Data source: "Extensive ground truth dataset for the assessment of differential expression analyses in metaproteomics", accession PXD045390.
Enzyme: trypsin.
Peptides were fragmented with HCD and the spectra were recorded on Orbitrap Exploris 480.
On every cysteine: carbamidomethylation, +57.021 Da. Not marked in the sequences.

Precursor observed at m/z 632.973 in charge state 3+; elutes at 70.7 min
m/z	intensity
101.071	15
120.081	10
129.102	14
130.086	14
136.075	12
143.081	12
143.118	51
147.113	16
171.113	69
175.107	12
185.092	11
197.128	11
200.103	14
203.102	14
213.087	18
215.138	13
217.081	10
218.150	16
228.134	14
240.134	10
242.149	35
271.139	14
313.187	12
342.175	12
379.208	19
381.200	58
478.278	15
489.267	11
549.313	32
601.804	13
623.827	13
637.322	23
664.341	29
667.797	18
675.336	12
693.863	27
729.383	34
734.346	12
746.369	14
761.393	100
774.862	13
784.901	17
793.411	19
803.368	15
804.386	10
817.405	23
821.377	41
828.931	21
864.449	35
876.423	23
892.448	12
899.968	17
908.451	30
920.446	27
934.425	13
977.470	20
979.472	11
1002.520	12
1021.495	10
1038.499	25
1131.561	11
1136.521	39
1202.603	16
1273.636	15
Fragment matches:
| m/z | ion |
|---|---|
| 379.208 | y3+ +GFR |
| 478.278 | y4+ +V |
| 549.313 | y5+ +A |
| 664.341 | y6+ +D |
| 761.393 | y7+ +P |
| 381.200 | y7++ |
| 876.423 | y8+ +D |
| 977.470 | y9+ +T |
| 203.102 | b2+ +TT |
| 734.346 | b6+ |
| 821.377 | b7+ +S |
| 920.446 | b8+ +V |
| 1021.495 | b9+ +T |
| 1136.521 | b10+ +D |
| 185.092 | b2-H2O+ |
| 803.368 | b7-H2O+ |
| 175.107 | a2+ |
| 892.448 | a8+ |
| 228.134 | AVG internal |
| 120.081 | immonium F |
| 136.075 | immonium Y |
Best hit: TTYRPDSVTDPDAVGFR (confidence 99%)
Explained intensity: 39%; Bonds covered: 10 of 16; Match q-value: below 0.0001; Stretches of unproven order: Y3-D6, G15-R17